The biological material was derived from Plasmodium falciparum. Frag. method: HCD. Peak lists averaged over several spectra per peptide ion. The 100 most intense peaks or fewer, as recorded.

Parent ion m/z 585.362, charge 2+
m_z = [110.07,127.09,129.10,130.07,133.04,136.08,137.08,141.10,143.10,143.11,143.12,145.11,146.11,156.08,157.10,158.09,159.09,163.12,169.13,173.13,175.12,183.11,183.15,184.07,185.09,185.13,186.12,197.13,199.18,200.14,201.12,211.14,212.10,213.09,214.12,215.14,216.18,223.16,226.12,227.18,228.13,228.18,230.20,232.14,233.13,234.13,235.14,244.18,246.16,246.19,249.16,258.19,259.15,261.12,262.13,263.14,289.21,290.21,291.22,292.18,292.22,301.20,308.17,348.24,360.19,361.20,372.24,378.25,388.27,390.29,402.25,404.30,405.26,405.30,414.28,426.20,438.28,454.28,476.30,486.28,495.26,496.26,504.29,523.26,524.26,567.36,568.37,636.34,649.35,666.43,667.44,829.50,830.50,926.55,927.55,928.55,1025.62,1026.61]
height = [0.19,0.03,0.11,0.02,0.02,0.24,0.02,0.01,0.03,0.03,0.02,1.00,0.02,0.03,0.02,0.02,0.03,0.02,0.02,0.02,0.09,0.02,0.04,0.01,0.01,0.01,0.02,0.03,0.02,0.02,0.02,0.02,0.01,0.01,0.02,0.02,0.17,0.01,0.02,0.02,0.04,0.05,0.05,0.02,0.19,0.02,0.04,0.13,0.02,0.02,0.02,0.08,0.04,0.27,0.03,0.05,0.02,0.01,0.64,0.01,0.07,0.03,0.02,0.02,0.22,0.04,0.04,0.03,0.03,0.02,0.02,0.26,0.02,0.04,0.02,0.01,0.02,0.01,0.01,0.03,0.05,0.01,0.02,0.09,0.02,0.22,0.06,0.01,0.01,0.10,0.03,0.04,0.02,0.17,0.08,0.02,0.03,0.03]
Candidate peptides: {"[+144.1021]-VPYVYIK[+144.1021]": "near certain, 99%"}
Calculated mass: 1168.7100 Da; Share of listed intensity explained: 61%; Bond coverage: 6 of 6; Residues the ladder does not order: none
Fragment matches:
y1: 291.22
y2: 404.30
y3: 567.36
y4: 666.43
y5: 829.50
y6: 926.55
b1: 244.18
b3: 504.29
a1: 216.18
a3: 476.30
internal PYV: 360.19
internal YVY: 426.20
internal PYVY: 523.26
internal PYVYI: 636.34
imm Y: 136.08
tag ion: 145.11
imm Y isotope: 137.08
tag ion isotope: 146.11
y1 isotope: 292.22
internal PYV isotope: 361.20
y2 isotope: 405.30
internal PYVY isotope: 524.26
y3 isotope: 568.37
y4 isotope: 667.44
y5 isotope: 830.50
y6 isotope: 927.55
y6 2nd isotope: 928.55